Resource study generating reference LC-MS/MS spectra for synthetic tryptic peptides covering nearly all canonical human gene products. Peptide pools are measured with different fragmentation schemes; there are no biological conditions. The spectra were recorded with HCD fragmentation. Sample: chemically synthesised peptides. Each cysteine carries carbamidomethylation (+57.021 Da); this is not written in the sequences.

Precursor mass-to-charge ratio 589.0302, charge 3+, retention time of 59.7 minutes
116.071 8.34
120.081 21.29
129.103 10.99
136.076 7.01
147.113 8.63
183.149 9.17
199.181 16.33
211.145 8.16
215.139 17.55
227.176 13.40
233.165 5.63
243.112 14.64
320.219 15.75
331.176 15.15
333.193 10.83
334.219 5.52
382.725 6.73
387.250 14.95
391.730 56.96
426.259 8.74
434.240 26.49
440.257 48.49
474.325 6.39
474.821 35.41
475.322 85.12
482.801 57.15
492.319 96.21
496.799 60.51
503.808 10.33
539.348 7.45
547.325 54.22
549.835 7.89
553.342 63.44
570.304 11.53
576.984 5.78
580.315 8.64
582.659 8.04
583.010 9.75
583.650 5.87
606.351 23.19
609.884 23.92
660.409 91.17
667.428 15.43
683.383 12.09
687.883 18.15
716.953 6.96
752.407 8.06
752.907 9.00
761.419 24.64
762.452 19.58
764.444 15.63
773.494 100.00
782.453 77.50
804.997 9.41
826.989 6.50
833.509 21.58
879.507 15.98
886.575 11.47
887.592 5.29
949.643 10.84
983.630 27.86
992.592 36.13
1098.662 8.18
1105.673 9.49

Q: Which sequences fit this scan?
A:
1. VGQRILDPLLLLTWK (confidence 99%)

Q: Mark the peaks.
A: a2 129.103; y1 147.113; internal-PL-CO 183.149; internal-IL-CO 199.181; internal-PL 211.145; internal-LT 215.139; internal-IL 227.176; y2 333.193; b6^2 334.219; b7-H2O^2 382.725; y6^2 387.250; b7^2 391.730; y3 434.240; b8^2 440.257; y8^2 492.319; b9^2 496.799; y4 547.325; y9^2 549.835; b10^2 553.342; b11^2 609.884; y5 660.409; b6 667.428; b13^2 716.953; b7-H2O 764.444; y6 773.494; b7 782.453; y13^2 804.997; y14^2 833.509; b8 879.507; y7 886.575; y8 983.630; b9 992.592; y9 1098.662; b10 1105.673

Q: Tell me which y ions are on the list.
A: y1, y2, y3, y4, y5, y6, y7, y8, y9, y13 and y14.